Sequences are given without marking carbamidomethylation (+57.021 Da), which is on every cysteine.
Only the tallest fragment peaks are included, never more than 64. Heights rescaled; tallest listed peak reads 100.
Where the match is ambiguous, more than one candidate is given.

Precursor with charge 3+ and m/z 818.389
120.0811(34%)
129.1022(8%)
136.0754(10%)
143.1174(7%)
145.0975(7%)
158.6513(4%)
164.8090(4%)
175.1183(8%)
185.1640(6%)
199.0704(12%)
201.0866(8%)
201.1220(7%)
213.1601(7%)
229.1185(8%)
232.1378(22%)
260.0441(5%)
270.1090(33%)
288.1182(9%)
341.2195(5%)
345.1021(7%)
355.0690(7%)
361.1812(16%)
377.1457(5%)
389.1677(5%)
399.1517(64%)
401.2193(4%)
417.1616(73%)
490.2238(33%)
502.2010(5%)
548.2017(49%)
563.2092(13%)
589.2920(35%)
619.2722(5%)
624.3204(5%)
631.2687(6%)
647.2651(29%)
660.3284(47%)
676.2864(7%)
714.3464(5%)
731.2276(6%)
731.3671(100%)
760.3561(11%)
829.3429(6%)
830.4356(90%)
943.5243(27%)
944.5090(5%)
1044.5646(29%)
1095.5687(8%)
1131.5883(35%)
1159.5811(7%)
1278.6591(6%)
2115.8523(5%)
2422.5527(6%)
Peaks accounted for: 175.1183 = y1, 232.1378 = y2, 361.1812 = y3, 490.2238 = y4, 589.2920 = y5, 660.3284 = y6, 731.3671 = y7, 830.4356 = y8, 943.5243 = y9, 1044.5646 = y10, 1131.5883 = y11, 1278.6591 = y12, 201.0866 = b2, 288.1182 = b3, 417.1616 = b4, 548.2017 = b5, 647.2651 = b6, 760.3561 = b7, 714.3464 = y7-NH3, 270.1090 = b3-H2O, 399.1517 = b4-H2O, 389.1677 = a4, 619.2722 = a6, 185.1640 = VL-CO internal, 201.1220 = VE-CO internal, 213.1601 = VL internal, 229.1185 = VE internal, 341.2195 = VAAV internal, 345.1021 = DDN internal, 377.1457 = DNF internal, 120.0811 = imm(F)
Assignment: [Formyl]-TASEMVLADDNFSTIVAAVEEGR
ID confidence: very likely, 90%
Mods: formylation on the N-terminus; Theoretical neutral mass: 2452.1428 Da; Intensity explained: 85%; Backbone bonds with an ion: 18 of 22; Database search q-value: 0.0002; Order taken from the database: T1-A2, A8-N11

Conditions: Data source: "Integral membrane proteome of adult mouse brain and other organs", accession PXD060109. Taxon: Mus musculus. The sample: genotype: wild type; material: skeletal muscle; extract: integral membrane fraction (carbonate-extracted); time: adult. Enzyme: trypsin.